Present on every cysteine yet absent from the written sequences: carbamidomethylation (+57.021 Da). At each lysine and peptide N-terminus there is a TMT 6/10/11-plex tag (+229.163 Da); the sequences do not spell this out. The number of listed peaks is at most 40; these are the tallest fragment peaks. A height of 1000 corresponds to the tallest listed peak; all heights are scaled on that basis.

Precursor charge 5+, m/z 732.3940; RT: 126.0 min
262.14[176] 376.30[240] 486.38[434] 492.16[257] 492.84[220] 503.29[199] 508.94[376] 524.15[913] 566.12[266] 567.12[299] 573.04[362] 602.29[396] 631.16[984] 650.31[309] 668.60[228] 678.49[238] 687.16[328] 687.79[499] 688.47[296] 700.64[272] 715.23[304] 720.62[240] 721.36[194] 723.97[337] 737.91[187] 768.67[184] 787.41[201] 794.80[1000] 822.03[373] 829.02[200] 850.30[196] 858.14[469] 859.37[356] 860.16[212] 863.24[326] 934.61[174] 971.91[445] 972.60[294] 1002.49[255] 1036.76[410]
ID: SENVKDEITIEGNDIDAVGLSAAQVQQISR - 90%
Modifications: only the fixed ones; Elemental formula: C149[13C]8H263N41[15N]2O56; Calculated monoisotopic mass: 3656.9263 Da; Intensity explained: 27%; Cleavages seen: 7 of 29; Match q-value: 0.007; Source protein: 60S ribosomal protein L9 (PAPYR_7380, A0ABQ8UD58); Residues: 134-163; Species: Paratrimastix pyriformis; Precursor neutral mass: 3656.934 Da; Residues the ladder does not order: S1-K5, D6-T9, G12-D14, I15-Q26, Q27-I28, S29-R30
What each peak is:
y2: 262.14
y4: 503.29
b5++: 508.94
y5 or b7++: 631.16
b9++: 737.91
b10++: 794.80
y19++: 971.91
b14++: 1002.49

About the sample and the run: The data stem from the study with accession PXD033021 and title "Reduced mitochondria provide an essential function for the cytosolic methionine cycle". Taxonomy: Paratrimastix pyriformis. Experimental condition: material: cells; tmt channels: differential centrifugation subcellular fractions (LOPIT). enzyme=trypsin. These are CID spectra acquired on Orbitrap Fusion. Expect fragment mass errors of up to 0.5 m/z.